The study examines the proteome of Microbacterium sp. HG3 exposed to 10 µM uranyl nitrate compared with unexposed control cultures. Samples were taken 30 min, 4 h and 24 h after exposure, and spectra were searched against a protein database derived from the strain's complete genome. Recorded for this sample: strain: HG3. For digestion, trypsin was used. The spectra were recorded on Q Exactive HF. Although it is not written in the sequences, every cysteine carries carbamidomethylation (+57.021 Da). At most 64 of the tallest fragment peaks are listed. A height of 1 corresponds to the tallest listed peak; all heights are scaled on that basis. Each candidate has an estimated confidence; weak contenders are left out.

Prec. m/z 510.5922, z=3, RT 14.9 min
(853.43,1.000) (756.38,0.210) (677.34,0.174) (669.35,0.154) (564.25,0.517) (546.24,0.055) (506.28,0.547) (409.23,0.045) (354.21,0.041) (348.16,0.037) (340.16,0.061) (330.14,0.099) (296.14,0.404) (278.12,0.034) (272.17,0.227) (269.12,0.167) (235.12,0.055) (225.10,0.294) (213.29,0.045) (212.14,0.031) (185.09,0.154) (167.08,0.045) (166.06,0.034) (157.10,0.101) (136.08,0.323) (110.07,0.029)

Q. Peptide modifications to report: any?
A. None to report.

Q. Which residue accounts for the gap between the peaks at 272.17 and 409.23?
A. The gap equals 137.06 and corresponds to histidine (H), which has a residue mass of 137.06.

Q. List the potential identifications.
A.
1) SHAPNGIPSYPHPR: 0.99

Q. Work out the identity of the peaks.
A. 110.07 imm(H) | 136.08 imm(Y) | 157.10 internal PS-CO | 167.08 internal PS-H2O | 185.09 internal PS | 225.10 b2 | 235.12 internal PH | 269.12 internal PNG | 272.17 y2 | 278.12 b3-H2O | 296.14 b3 | 330.14 internal PSY-H2O | 340.16 internal APNG | 348.16 internal PSY | 409.23 y3 | 506.28 y4 | 546.24 b6-H2O | 564.25 b6 | 669.35 y5 | 677.34 b7 | 756.38 y6 | 853.43 y7

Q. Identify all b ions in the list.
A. b2, b3, b6 and b7.